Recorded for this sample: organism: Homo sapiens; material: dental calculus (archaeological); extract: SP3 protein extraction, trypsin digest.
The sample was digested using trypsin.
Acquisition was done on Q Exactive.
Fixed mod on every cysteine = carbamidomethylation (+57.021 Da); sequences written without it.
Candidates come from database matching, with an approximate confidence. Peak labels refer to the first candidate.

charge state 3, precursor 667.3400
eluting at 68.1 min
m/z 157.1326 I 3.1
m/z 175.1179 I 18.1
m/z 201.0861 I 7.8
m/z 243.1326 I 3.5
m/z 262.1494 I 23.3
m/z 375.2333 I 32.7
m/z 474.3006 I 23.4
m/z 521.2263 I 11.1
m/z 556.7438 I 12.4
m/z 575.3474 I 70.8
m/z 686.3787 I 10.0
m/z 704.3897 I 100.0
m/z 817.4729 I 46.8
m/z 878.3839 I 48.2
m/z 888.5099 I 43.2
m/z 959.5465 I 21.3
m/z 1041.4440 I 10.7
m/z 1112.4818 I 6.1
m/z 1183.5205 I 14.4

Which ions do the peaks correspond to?
mz,ion
175.1179,y1
262.1494,y2
375.2333,y3
474.3006,y4
575.3474,y5
704.3897,y6
817.4729,y7
888.5099,y8
959.5465,y9
201.0861,b2
878.3839,b8
1041.4440,b9
521.2263,b9^2+
1112.4818,b10
556.7438,b10^2+
1183.5205,b11
686.3787,y6-H2O
243.1326,int. LE

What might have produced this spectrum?
#1 AEAKEDSFYAALETVLSR 99%

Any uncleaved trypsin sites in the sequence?
Missed sites: 1, after K4.

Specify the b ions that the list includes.
b2, b8, b9, b10 and b11.

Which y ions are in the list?
y1, y2, y3, y4, y5, y6, y7, y8 and y9.

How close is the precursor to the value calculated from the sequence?
The mass error is +4.2 ppm, as the calculated m/z is 667.3372.